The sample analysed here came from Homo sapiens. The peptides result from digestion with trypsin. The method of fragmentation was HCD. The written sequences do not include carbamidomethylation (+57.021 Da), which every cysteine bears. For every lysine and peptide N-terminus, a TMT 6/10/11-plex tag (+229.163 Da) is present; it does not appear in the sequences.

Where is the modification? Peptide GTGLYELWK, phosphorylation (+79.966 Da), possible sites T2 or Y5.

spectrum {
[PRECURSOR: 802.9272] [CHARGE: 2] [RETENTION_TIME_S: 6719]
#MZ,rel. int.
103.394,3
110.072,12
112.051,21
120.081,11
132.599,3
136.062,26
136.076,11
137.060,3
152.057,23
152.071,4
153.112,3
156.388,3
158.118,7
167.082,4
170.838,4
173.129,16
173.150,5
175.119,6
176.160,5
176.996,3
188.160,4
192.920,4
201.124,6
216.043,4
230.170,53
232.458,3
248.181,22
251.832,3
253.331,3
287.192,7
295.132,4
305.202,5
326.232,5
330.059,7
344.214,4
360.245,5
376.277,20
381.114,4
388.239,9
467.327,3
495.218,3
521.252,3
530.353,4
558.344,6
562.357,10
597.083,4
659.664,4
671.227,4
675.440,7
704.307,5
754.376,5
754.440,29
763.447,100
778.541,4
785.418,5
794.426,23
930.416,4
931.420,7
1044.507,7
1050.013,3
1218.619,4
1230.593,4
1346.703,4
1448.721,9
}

Y5 carries the modification: GTGLY[+79.9663]ELWK. A modification at Y5 accounts for b2 at 388.239 and b4 at 558.344, whereas one at T2 does not.

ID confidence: confident
Fragment matches: 136.08 Y immonium; 216.04 Y(ph) immonium; 230.17 intact tag; 287.19 b1; 360.25 a2; 376.28 y1; 388.24 b2; 530.35 a4; 558.34 b4; 562.36 y2; 675.44 y3; 930.42 b6